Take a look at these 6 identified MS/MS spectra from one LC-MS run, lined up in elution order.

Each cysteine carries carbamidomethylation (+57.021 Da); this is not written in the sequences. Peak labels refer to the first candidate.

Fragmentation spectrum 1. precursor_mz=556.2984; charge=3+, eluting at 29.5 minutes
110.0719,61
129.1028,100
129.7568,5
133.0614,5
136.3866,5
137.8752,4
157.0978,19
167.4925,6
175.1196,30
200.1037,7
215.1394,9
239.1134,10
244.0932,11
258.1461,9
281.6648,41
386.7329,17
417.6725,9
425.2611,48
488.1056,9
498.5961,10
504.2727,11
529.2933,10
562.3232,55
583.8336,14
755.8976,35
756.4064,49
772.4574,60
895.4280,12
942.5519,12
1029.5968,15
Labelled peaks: H immonium at 110.0719; a2 at 129.1028; b2 at 157.0978; y1 at 175.1196; int TH at 239.1134; int DQ at 244.0932; int SGL at 258.1461; y4^2 at 281.6648; y6^2 at 386.7329; y3 at 425.2611; y4 at 562.3232; y10^2 at 583.8336; y13^2 at 755.8976; y6 at 772.4574; b9 at 895.4280; y8 at 942.5519; y9 at 1029.5968
Matches:
1) GVDQTHSGLPLHHIR (confidence 99%)
Modified residues: none | Error: +2.1 ppm | Explained intensity: 80% | Taxon: Homo sapiens

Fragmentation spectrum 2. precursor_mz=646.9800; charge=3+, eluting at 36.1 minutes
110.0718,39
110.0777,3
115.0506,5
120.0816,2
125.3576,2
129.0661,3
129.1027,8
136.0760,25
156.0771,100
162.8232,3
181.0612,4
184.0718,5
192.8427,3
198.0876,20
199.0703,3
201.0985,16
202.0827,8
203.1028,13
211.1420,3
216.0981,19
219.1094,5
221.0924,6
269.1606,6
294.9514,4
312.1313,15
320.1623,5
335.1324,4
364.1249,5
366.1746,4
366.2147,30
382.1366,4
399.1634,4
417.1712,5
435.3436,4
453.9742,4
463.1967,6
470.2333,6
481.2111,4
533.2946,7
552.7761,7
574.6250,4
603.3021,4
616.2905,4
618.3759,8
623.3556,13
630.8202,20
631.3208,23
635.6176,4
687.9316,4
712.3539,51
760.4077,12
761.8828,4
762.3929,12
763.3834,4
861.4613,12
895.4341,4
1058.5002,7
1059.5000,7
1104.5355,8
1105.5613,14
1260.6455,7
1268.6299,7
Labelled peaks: H immonium at 110.0718; b2 at 115.0506; Y immonium at 136.0760; y1 at 156.0771; b3-H2O at 184.0718; int SQ-H2O at 198.0876; b3 at 202.0827; int SQ at 216.0981; int YG at 221.0924; y2 at 269.1606; b4-H2O at 312.1313; int VYG at 320.1623; y3 at 366.2147; b5-H2O at 399.1634; b5 at 417.1712; y10^2 at 552.7761; y6 at 623.3556; y12^2 at 630.8202; y12^2 13C at 631.3208; y13^2 at 712.3539; y7 at 760.4077; y14^2 at 761.8828; y8 at 861.4613; y10 at 1104.5355; y12 at 1260.6455
Matches:
1) GGSQSVYGVDQTHSGLPLH (confidence 99%)
Modified residues: none | Error: -2.6 ppm | Explained intensity: 69% | Taxon: Homo sapiens

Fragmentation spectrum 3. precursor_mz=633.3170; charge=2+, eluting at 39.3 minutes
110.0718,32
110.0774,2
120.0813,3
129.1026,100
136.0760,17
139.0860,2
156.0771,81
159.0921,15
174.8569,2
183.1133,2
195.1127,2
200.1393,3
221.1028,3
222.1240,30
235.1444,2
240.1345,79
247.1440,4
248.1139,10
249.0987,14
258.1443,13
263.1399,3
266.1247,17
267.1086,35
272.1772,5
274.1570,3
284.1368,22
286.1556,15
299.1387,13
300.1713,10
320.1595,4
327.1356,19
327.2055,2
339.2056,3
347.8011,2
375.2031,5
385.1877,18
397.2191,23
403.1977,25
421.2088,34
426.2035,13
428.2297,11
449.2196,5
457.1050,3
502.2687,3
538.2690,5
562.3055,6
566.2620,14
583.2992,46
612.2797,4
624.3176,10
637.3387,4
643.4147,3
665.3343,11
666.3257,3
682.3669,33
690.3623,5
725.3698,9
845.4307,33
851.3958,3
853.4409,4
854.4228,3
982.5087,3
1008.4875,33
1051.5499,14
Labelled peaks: H immonium at 110.0718; Y immonium at 136.0760; y1 at 156.0771; W immonium at 159.0921; int YV-CO at 235.1444; b2-H2O at 240.1345; b2 at 258.1443; int YV at 263.1399; y2-H2O at 266.1247; y2-NH3 at 267.1086; int WL-CO at 272.1772; y2 at 284.1368; int VW at 286.1556; int YY-CO at 299.1387; int WL at 300.1713; int YY at 327.1356; y3 at 397.2191; b3-H2O at 403.1977; b3 at 421.2088; b6-H2O^2 at 426.2035; int WLQ at 428.2297; int YVW at 449.2196; int YVWL at 562.3055; b4-H2O at 566.2620; y4 at 583.2992; int YYVW at 612.2797; p-H2O^2 at 624.3176; b5-H2O at 665.3343; y5 at 682.3669; y6 at 845.4307; b7 at 982.5087; y7 at 1008.4875
Matches:
1) EKYYVWLQH (confidence 99%)
Modified residues: none | Error: -3.6 ppm | Explained intensity: 71% | Taxon: Homo sapiens

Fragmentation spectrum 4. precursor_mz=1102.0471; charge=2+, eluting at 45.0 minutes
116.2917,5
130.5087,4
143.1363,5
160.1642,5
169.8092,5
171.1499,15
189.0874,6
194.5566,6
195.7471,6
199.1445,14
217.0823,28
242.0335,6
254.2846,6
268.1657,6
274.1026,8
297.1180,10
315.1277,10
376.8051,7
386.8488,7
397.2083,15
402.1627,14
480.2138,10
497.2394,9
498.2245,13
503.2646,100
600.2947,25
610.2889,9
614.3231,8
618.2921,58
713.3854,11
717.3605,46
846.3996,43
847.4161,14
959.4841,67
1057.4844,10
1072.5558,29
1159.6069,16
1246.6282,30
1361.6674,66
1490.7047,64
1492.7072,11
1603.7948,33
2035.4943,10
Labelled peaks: a2 at 171.1499; int SE-CO at 189.0874; b2 at 199.1445; int SE at 217.0823; b3-H2O at 268.1657; int SEG at 274.1026; int EGQ-H2O at 297.1180; int EGQ at 315.1277; b4-H2O at 397.2083; int SEGQ at 402.1627; y5 at 503.2646; b6 at 600.2947; y6 at 618.2921; b7 at 713.3854; y7 at 717.3605; y8 at 846.3996; y9 at 959.4841; y10 at 1072.5558; y11 at 1159.6069; y12 at 1246.6282; y13 at 1361.6674; y14 at 1490.7047; y15 at 1603.7948
Matches:
1) VVSEGQLEDSSLLEVDGPAMK (confidence 99%)
Modified residues: none | Error: +3.2 ppm | Explained intensity: 82% | Taxon: Homo sapiens

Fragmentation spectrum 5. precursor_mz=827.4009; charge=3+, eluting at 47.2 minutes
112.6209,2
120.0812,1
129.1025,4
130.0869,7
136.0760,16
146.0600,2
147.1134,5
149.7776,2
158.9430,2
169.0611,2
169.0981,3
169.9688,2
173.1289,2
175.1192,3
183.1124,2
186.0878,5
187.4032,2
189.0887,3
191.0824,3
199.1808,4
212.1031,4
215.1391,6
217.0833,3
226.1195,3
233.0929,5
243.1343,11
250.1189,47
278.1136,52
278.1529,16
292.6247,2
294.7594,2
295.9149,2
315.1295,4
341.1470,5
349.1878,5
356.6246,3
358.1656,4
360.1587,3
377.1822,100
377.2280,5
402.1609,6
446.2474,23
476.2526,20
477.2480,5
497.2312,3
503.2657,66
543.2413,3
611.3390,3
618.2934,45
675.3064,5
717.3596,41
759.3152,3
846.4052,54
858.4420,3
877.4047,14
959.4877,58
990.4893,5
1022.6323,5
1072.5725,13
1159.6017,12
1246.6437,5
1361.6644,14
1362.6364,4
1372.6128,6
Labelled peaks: y1-H2O at 129.1025; y1-NH3 at 130.0869; Y immonium at 136.0760; y1 at 147.1134; int PA at 169.0981; int GQ at 186.0878; int SE-CO at 189.0887; int LE-CO at 215.1391; int SE at 217.0833; int GPA at 226.1195; int LE at 243.1343; a2 at 250.1189; b2 at 278.1136; y2 at 278.1529; int EGQ at 315.1295; int DGPA at 341.1470; y3 at 349.1878; b3-NH3 at 360.1587; b3 at 377.1822; int SEGQ at 402.1609; y4 at 446.2474; b4 at 476.2526; y5 at 503.2657; y6 at 618.2934; b6-NH3 at 675.3064; y7 at 717.3596; y8 at 846.4052; b8 at 877.4047; y9 at 959.4877; b9 at 990.4893; y10 at 1072.5725; y11 at 1159.6017; y12 at 1246.6437; y13 at 1361.6644
Matches:
1) NYVVSEGQLEDSSLLEVDGPAMK (confidence 99%)
Modified residues: none | Error: +0.8 ppm | Explained intensity: 88% | Taxon: Homo sapiens

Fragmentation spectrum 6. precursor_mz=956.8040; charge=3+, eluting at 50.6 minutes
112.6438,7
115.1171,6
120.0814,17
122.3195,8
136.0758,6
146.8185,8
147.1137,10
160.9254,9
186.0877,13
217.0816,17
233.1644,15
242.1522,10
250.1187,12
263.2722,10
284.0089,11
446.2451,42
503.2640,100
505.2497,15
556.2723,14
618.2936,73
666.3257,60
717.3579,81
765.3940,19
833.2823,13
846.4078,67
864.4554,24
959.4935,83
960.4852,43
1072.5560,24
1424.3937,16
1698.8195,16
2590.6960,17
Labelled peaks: F immonium at 120.0814; Y immonium at 136.0758; y1 at 147.1137; int GQ at 186.0877; int SE at 217.0816; a2 at 233.1644; int IQ at 242.1522; y4 at 446.2451; b4 at 503.2640; y6 at 618.2936; b5 at 666.3257; y7 at 717.3579; b6 at 765.3940; y8 at 846.4078; b7 at 864.4554; y9 at 959.4935; y10 at 1072.5560
Matches:
1) FIQNYVVSEGQLEDSSLLEVDGPAMK (confidence 90%)
Modified residues: none | Error: +0.1 ppm | Explained intensity: 76% | Taxon: Homo sapiens

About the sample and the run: Source organism: Homo sapiens. Acquired with HCD fragmentation.